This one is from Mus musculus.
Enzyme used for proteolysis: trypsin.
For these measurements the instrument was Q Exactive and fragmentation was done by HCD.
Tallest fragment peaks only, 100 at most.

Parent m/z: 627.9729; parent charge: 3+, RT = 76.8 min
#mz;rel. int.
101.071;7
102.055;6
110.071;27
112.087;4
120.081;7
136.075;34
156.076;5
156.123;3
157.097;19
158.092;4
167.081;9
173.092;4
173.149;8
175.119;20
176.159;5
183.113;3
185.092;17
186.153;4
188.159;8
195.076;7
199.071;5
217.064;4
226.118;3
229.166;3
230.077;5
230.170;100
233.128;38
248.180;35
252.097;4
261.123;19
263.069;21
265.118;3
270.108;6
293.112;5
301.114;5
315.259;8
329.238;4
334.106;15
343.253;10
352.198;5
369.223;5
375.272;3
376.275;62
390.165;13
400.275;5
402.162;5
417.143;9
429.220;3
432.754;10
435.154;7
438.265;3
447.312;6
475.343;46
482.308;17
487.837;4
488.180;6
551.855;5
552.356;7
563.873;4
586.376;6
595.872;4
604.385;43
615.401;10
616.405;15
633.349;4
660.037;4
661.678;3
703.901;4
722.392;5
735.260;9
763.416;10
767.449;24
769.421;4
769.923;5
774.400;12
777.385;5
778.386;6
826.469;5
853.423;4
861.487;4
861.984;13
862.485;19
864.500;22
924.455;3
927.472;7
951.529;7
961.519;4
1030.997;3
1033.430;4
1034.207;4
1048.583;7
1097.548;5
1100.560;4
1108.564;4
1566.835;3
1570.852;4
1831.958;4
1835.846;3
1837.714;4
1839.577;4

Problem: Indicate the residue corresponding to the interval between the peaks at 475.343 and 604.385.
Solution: The observed gap, 129.042, agrees with the residue mass of glutamate (E), 129.043.

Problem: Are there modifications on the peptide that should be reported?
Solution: Yes, report oxidation on M1 and a TMT 6/10/11-plex tag on K15.

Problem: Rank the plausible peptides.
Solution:
  M[+15.9949]DATANDVPSPYEVK[+229.1629]: 99%

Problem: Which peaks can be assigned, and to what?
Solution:
| m/z | ion |
|---|---|
| 102.055 | imm. E |
| 136.075 | imm. Y |
| 199.071 | b2-CH4SO |
| 230.170 | cleaved tag |
| 263.069 | b2 |
| 270.108 | b3-CH4SO |
| 301.114 | internal AND |
| 334.106 | b3 |
| 376.275 | y1 |
| 390.165 | internal PYE |
| 402.162 | internal TAND |
| 417.143 | b4-H2O |
| 432.754 | y5++ |
| 435.154 | b4 |
| 475.343 | y2 |
| 488.180 | b5-H2O |
| 586.376 | y3-H2O |
| 604.385 | y3 |
| 735.260 | b7 |
| 767.449 | y4 |
| 864.500 | y5 |
| 951.529 | y6 |
| 1048.583 | y7 |

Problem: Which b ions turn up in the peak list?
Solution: b2, b3, b4 and b7.

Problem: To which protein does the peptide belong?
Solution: Protein disulfide-isomerase A3 (Pdia3, P27773), residues 434 to 448.